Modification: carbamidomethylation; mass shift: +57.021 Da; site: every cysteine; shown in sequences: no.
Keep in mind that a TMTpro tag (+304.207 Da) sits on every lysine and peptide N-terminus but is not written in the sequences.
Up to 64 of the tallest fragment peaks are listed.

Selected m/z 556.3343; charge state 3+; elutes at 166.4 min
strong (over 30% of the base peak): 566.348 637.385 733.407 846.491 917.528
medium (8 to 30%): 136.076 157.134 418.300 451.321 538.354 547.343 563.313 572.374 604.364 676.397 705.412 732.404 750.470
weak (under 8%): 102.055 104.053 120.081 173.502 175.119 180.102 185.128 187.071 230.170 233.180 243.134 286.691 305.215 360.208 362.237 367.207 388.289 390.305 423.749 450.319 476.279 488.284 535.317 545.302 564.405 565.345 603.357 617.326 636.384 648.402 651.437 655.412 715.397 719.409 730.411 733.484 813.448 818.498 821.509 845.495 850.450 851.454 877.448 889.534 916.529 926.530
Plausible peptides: {"LEGELALADK": "99%"}
Calculated monoisotopic mass: 1665.9798 Da
Error: +0.7 ppm
Bond coverage: 9 of 9
Source protein: AHNAK nucleoprotein 2 (Ahnak2, A0A7N9VR94)
Taxon: Mus musculus
Neutral mass: 1665.981 Da
Ions assigned:
m/z 733.41: b4+
m/z 917.53: b6+
m/z 637.39: y3+
m/z 566.35: y2+
m/z 846.49: b5+
m/z 451.32: y1+
m/z 547.34: b2+
m/z 705.41: a4+
m/z 418.30: b1+
m/z 604.36: b3+
m/z 157.13: int(LA-CO)
m/z 750.47: y4+
m/z 305.22: whole tag
m/z 185.13: int(LA)
m/z 187.07: int(EG)
m/z 102.06: immonium E
m/z 818.50: a5+
m/z 715.40: b4-H2O+
m/z 390.31: a1+
m/z 889.53: a6+
m/z 243.13: int(EL)
m/z 821.51: y5+
Probably mixed in: GPLM[Oxidation]MYISK/3 at m/z 555.32, with y2+ 538.35, b3+ 572.37, y3+ 651.44, b4+ 719.41, b5+ 850.45

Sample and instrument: Biological source: Mus musculus. The protein sample was treated with trypsin for digestion. Fragment spectra were generated by HCD and measured on Orbitrap Fusion.